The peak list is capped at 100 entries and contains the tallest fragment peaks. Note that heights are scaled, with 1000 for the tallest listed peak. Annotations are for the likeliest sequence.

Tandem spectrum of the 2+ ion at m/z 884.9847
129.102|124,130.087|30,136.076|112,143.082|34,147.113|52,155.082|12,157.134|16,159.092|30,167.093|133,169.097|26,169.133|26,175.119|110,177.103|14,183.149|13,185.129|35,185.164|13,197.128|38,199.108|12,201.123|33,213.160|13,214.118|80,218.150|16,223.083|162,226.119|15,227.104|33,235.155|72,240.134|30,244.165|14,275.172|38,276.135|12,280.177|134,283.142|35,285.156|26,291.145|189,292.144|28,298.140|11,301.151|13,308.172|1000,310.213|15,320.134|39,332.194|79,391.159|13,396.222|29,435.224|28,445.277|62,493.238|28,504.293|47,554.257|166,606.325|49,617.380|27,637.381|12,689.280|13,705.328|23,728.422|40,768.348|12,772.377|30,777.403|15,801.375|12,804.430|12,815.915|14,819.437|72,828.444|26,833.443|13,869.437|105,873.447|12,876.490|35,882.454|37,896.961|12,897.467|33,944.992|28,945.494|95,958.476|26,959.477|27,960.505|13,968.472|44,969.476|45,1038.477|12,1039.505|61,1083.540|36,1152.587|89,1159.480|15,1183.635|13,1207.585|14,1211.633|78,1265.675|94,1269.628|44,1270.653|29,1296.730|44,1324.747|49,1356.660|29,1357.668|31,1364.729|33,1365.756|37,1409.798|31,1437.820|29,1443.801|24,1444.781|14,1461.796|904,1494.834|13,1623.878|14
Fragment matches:
* 175.119 = y1 +R
* 554.257 = y4 +SYE
* 768.348 = y6 +VD
* 968.472 = y8 +SI
* 1039.505 = y9 +A
* 1152.587 = y10 +L
* 1265.675 = y11 +I
* 1461.796 = y13 +PV
* 828.444 = y14++ +H(cam)
* 308.172 = b2 +LH(cam)
* 504.293 = b4 +PV
* 617.380 = b5 +I
* 1444.781 = y13-NH3
* 819.437 = y14-H2O++
* 280.177 = a2
* 157.134 = int(LA-CO)
* 169.133 = int(PV-CO)
* 185.129 = int(LA)
* 185.164 = int(VI-CO)
* 197.128 = int(PV)
* 201.123 = int(SI)
* 213.160 = int(VI)
* 310.213 = int(PVI)
* 136.076 = imm Y
* 969.476 = y8 iso1
Assignment: LH(cam)PVILASIVDSYER
Conf.: moderate, 65%
Alternative assignments: (cam)-LHPVILASIVDSYER (very low, 5%)
Precursor neutral mass: 1767.955 Da

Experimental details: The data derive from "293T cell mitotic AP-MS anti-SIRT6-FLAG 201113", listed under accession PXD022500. The sample was taken from Homo sapiens. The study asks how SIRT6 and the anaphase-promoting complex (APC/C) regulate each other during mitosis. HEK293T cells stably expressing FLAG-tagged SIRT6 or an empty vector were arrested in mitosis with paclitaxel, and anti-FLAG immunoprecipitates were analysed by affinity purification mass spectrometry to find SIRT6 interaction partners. Enzyme: trypsin. Peptides were fragmented with HCD and the spectra were recorded on Q Exactive HF.